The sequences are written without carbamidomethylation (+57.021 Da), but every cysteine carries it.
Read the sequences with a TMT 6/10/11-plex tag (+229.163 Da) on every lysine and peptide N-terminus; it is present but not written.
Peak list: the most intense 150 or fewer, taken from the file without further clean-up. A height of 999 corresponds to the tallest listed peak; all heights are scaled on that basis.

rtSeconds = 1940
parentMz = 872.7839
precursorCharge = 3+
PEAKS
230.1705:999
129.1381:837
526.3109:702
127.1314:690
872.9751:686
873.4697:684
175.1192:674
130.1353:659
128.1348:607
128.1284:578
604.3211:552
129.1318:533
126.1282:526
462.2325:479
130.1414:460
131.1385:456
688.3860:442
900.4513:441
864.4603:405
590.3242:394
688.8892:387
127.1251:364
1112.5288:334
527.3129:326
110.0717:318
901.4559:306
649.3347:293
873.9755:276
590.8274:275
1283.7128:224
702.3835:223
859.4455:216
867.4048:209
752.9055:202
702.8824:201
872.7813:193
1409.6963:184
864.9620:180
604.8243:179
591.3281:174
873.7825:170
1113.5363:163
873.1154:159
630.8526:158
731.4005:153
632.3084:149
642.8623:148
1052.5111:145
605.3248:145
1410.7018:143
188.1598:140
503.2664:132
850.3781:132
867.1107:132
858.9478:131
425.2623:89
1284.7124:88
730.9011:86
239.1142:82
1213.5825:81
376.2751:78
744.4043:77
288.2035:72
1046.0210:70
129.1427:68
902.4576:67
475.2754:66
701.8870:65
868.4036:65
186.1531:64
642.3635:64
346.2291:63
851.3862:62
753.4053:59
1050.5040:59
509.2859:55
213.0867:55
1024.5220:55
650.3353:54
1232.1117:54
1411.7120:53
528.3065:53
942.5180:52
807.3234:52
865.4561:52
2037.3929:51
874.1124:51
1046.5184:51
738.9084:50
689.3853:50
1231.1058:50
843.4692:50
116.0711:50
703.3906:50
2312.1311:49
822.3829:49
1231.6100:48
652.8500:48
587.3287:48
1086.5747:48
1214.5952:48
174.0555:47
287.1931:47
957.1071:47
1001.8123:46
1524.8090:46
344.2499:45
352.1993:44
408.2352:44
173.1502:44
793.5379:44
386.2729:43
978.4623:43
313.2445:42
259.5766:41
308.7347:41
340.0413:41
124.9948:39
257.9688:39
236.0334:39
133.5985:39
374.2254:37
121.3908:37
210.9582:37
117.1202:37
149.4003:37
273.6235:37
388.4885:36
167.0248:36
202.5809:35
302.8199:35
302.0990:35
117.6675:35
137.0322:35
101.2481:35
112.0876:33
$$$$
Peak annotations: whole tag 230.1705, tag reporter 129.1381, y4 526.3109, tag reporter 127.1314, y1 175.1192, tag reporter 130.1353, tag reporter 128.1348, tag reporter 128.1284, b6^2 604.3211, tag reporter 129.1318, tag reporter 126.1282, tag reporter 130.1414, tag reporter 131.1385, y8 900.4513, tag reporter 127.1251, y10 1112.5288, y4 M+1 527.3129, H immonium 110.0717, y8 M+1 901.4559, b8^2 702.3835, b11^2 M+1 859.4455, b9^2 752.9055, b8^2 M+1 702.8824, precursor^3 872.7813, y13 1409.6963, b6^2 M+1 604.8243, y10 M+1 1113.5363, precursor^3 M+1 873.1154, b4 632.3084, b6^2 M+2 605.3248, y13 M+1 1410.7018, b3 503.2664, b5 850.3781, precursor-NH3^3 867.1107, b11^2 858.9478, y3 425.2623, TH internal 239.1142, y11 1213.5825, y2 288.2035, b15^2 1046.0210, tag reporter 129.1427, y8 M+2 902.4576, a3 475.2754, a2 346.2291, b5 M+1 851.3862, b9^2 M+1 753.4053, y4-NH3 509.2859, PD internal 213.0867, y13 M+2 1411.7120, b15^2 M+1 1046.5184, b8^2 M+2 703.3906, b17-NH3 2312.1311, a5 822.3829, b7^2 652.8500, y11 M+1 1214.5952, b1 287.1931, THL internal 352.1993, y3-NH3 408.2352, b2 374.2254, R-NH3 immonium 112.0876
Sequence: GSEEW[+31.9898]KPVTPDATSDTHLR
Estimated probability: 90%
Mods: dioxidation on W5 | Formula: C107[13C]8H180N28[15N]2O39 | Explained intensity: 62% | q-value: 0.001 | Taxon: Mus musculus | Neutral mass: 2615.330 Da | Order not fixed by the main ion series: P10-D11, A12-D15

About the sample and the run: The sample under study is from Mus musculus. Digestion: trypsin. The measurements used Q Exactive as the mass spectrometer and HCD for fragmentation.